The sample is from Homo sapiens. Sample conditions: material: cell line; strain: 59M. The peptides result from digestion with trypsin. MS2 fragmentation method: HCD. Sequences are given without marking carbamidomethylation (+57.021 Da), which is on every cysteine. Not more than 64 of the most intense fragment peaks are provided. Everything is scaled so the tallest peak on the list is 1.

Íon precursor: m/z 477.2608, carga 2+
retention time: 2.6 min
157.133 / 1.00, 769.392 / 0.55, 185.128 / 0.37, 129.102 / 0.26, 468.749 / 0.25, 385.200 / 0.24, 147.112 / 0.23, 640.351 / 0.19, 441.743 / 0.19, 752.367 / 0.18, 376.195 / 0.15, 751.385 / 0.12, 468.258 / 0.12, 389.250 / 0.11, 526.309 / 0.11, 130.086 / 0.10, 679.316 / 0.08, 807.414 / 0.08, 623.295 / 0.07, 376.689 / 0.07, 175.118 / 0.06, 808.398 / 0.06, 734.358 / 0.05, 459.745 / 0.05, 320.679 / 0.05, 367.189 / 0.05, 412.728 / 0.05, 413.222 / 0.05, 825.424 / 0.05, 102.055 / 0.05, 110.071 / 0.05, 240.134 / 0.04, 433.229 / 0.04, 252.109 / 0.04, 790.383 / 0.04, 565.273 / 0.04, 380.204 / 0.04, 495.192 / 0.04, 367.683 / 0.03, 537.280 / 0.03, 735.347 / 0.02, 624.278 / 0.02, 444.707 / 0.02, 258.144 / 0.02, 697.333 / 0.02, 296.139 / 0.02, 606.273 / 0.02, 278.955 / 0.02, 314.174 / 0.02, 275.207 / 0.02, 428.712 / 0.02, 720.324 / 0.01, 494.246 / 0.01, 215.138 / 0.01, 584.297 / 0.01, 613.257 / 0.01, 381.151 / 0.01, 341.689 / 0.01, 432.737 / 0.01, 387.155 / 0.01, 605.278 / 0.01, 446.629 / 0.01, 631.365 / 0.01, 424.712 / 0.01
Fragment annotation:
| m/z | ion |
|---|---|
| 147.112 | y1 +K |
| 275.207 | y2 +K |
| 389.250 | y3 +N |
| 526.309 | y4 +H |
| 640.351 | y5 +N |
| 320.679 | y5 2+ |
| 769.392 | y6 +E |
| 385.200 | y6 2+ |
| 441.743 | y7 2+ +I |
| 185.128 | b2 +AI |
| 314.174 | b3 +E |
| 565.273 | b5 +NH |
| 679.316 | b6 +N |
| 807.414 | b7 +K |
| 129.102 | y1-H2O |
| 130.086 | y1-NH3 |
| 751.385 | y6-H2O |
| 752.367 | y6-NH3 |
| 376.195 | y6-H2O 2+ |
| 376.689 | y6-NH3 2+ |
| 432.737 | y7-H2O 2+ |
| 433.229 | y7-NH3 2+ |
| 790.383 | b7-NH3 |
| 157.133 | a2 |
| 537.280 | a5 |
| 468.258 | parent-H2O 2+ |
| 468.749 | parent-NH3 2+ |
| 252.109 | NH internal |
| 380.204 | HNK internal |
| 381.151 | ENH internal |
| 494.246 | NHNK internal |
| 495.192 | ENHN internal |
| 102.055 | immonium E |
| 110.071 | immonium H |
Proposed peptides:
1) AIENHNKK (secure)
Monoisotopic mass: 952.5090 Da | Precursor mass error: -2.1 ppm | Share of listed intensity explained: 85% | Species: Homo sapiens